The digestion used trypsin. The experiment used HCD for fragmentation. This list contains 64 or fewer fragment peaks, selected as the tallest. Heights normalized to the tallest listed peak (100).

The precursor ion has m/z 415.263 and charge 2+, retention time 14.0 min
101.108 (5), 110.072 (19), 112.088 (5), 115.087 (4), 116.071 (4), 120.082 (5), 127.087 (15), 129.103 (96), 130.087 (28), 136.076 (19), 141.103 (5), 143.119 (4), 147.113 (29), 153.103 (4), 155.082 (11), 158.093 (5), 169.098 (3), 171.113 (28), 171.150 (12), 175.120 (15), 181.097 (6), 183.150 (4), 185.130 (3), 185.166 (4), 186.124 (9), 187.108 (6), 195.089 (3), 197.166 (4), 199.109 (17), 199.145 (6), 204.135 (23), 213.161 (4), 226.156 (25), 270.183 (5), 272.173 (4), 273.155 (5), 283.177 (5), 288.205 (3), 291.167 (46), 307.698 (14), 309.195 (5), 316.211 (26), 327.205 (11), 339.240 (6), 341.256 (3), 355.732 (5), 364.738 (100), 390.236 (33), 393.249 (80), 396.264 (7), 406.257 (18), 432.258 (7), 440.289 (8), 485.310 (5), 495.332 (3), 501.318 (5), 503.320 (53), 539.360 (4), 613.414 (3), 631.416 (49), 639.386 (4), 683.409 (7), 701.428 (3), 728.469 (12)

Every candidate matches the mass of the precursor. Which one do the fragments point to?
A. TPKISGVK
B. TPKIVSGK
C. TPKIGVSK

Best fit: B
Matching the b and y ions to the spectrum gives 11 for A, 15 for B and 11 for C.

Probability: 0.99
Labelled peaks:
364.738  y7^2+
129.103  y1-H2O
503.320  y5
631.416  y6
291.167  y3
390.236  y4
147.113  y1
171.113  a2
130.087  y1-NH3
316.211  y6^2+
226.156  PK internal
204.135  y2
406.257  p-H2O^2+
199.109  b2
307.698  y6-NH3^2+
728.469  y7
327.205  b3
186.124  y2-H2O
440.289  b4
683.409  b7
181.097  b2-H2O
339.240  PKI internal
187.108  y2-NH3
355.732  y7-H2O^2+
273.155  y3-H2O
485.310  y5-H2O
309.195  b3-H2O
270.183  b5^2+
101.108  imm. K
539.360  b5
185.166  IV-CO internal
213.161  IV internal
341.256  KIV internal